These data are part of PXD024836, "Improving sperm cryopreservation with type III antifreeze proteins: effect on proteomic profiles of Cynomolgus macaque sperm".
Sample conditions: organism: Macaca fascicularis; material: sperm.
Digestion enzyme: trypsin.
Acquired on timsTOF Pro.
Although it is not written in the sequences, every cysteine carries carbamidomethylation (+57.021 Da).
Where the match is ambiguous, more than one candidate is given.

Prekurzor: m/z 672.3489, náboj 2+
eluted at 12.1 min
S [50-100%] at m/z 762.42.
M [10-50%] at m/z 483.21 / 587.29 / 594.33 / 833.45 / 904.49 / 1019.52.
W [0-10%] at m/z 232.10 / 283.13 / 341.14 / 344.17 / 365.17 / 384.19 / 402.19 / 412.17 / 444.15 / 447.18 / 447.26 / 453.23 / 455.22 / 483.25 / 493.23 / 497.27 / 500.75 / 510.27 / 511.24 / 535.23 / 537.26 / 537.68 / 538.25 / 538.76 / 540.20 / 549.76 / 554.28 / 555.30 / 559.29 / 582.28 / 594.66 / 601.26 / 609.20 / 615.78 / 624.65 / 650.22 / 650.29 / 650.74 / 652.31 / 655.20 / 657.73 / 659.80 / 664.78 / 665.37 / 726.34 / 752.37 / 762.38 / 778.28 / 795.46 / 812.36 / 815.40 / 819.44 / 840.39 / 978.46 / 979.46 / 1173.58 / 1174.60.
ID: VAGPDAAPAPGPAPR
Confidence in the match: 0.99
Other contenders: none found
Modifications: none
Chemical formula: C59H94N18O18
Calculated monoisotopic mass: 1342.6993 Da
Precursor error: -12.0 ppm
Cleavages seen: 8 of 14
Residues whose order the peaks leave open: V1-A2, G3-P4, G11-R15
Peak identities: a6 at 483.25 | b6-H2O at 493.23 | y5 at 497.27 | y11++ at 510.27 | b6 at 511.24 | a7 at 554.28 | b7 at 582.28 | y13++ at 587.29 | y6 at 594.33 | y7 at 665.37 | y8 at 762.42 | y9 at 833.45 | y10 at 904.49 | y11 at 1019.52 | y13 at 1173.58